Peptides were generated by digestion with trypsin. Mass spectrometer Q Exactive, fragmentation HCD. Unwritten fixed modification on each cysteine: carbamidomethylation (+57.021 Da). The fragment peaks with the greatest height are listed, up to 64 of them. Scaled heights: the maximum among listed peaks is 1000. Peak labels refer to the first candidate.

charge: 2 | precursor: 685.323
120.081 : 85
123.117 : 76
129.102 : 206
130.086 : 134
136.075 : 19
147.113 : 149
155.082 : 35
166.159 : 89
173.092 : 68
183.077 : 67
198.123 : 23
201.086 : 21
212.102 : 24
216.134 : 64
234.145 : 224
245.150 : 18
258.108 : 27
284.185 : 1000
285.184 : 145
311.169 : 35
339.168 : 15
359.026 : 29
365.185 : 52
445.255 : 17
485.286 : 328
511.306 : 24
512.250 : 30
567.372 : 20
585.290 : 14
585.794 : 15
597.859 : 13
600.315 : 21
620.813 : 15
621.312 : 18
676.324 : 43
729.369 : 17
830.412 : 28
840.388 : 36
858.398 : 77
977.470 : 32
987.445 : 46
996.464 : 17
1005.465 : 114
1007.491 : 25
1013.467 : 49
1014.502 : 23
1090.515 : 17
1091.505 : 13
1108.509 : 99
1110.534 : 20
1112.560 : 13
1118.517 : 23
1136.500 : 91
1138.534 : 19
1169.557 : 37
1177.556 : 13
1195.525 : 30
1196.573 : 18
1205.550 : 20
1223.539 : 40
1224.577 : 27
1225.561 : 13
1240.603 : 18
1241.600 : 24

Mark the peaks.
  147.113 y1 +K
  234.145 y2 +S
  365.185 y3 +M
  512.250 y4 +F
  1013.467 y8
  1112.560 y9 +V
  1169.557 y10 +G
  585.290 y10(2+)
  1240.603 y11 +A
  620.813 y11(2+)
  201.086 b2 +EA
  258.108 b3 +G
  600.315 b6 +VSR
  858.398 b8 +EE
  1005.465 b9 +F
  1136.500 b10 +M
  1223.539 b11 +S
  129.102 y1-H2O
  130.086 y1-NH3
  216.134 y2-H2O
  996.464 y8-NH3
  183.077 b2-H2O
  339.168 b4-H2O
  840.388 b8-H2O
  987.445 b9-H2O
  173.092 a2
  977.470 a9
  1108.509 a10
  676.324 precursor-H2O(2+)
  120.081 Imm-F
  585.794 y10(2+) isotope
  621.312 y11(2+) isotope
  1241.600 y11 isotope

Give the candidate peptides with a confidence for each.
  EAGVSREEFMSK 99%

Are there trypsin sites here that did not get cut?
No cut occurred after R6, so the count is 1.